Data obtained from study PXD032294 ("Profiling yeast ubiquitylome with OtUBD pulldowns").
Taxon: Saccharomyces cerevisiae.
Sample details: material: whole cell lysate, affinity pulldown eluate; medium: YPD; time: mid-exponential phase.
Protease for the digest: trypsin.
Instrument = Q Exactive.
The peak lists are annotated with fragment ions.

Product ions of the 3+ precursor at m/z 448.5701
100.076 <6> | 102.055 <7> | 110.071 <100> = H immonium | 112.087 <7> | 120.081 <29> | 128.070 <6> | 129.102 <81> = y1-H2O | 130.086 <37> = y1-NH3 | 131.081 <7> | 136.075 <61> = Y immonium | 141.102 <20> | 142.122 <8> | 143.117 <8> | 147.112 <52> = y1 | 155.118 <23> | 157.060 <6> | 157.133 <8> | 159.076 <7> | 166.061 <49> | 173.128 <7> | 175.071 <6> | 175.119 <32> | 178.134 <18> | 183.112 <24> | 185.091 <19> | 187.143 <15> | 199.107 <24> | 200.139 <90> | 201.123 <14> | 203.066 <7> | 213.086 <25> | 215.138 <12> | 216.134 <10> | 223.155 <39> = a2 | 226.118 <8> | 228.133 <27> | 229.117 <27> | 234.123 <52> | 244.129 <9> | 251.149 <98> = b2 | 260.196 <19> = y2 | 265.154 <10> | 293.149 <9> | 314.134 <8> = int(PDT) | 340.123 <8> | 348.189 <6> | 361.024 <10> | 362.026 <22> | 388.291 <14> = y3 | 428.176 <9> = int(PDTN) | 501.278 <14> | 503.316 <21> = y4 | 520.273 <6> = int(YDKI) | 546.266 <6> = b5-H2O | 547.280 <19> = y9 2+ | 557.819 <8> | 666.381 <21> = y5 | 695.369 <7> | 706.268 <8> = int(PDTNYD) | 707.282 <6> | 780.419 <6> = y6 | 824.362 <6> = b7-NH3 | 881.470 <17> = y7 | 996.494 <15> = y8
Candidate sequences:
  LHPDTNYDKIK	confident, 99%
Chemical formula: C60H94N16O19
Precursor mass error: +0.3 ppm
Matched intensity: 47%
Source protein: Arrestin-related trafficking adapter 6 (ALY1, P36117)
Location: 473-483
Taxon: Saccharomyces cerevisiae
Observed mass: 1342.688 Da
Order not fixed by the main ion series: L1-H2